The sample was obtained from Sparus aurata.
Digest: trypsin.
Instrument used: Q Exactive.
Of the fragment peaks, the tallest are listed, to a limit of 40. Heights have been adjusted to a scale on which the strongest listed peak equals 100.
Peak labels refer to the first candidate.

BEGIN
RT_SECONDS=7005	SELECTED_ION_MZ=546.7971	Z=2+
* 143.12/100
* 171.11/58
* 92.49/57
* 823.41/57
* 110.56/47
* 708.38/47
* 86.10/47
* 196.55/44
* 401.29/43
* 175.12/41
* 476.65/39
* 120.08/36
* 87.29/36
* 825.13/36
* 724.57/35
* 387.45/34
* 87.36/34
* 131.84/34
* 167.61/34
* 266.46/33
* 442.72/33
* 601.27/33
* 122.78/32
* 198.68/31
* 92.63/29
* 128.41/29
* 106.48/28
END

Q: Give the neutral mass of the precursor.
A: The neutral mass is 1091.580 Da, from (m/z − 1.00728) × 2.

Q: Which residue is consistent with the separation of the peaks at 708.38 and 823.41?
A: The gap comes to 115.03. The residue that fits is aspartate (D), residue mass 115.03.

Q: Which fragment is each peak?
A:
y1 +R	175.12
y3 +LI	401.29
y5 +C(cam)F	708.38
y6 +D	823.41
b2 +GL	171.11
a2	143.12
imm L/I	86.10
imm F	120.08

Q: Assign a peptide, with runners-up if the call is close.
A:
1. GLVDC(cam)FLIR: 99%

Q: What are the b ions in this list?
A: b2.